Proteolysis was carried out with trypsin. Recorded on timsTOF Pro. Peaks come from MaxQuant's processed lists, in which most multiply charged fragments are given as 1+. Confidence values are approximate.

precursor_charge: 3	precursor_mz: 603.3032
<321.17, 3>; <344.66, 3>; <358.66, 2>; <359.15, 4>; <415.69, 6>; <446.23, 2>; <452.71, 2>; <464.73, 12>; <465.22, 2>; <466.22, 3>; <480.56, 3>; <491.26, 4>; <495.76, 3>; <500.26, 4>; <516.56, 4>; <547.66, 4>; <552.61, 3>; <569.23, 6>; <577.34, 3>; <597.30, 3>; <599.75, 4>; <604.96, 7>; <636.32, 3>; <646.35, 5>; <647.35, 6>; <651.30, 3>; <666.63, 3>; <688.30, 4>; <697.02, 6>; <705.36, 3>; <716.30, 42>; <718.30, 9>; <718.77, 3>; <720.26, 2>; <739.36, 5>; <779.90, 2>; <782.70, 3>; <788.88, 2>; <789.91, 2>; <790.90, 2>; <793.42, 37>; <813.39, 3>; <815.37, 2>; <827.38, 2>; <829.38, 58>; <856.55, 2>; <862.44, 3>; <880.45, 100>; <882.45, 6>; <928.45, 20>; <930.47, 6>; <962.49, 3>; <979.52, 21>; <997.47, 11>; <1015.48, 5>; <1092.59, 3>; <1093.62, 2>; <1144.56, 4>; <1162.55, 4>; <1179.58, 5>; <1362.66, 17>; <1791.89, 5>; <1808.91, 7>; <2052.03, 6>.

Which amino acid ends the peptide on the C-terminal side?
R, arginine.

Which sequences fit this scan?
THSDQFLVSFK[+72.0211]DVGR (prob. 90%)

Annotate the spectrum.
358.66: b6++, 446.23: y4, 464.73: b8++, 569.23: b5, 597.30: precursor-H2O+++, 646.35: y5, 688.30: a6, 716.30: b6, 739.36: b12++, 788.88: b13++, 793.42: y6, 829.38: b7, 862.44: y7-H2O, 880.45: y7, 928.45: b8, 962.49: y8-NH3, 979.52: y8, 997.47: b9-H2O, 1015.48: b9, 1092.59: y9, 1144.56: b10-H2O, 1162.55: b10, 1362.66: b11

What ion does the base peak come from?
The signal at m/z 880.45 corresponds to y7, namely the last 7 residues (SFKDVGR), charge 1+.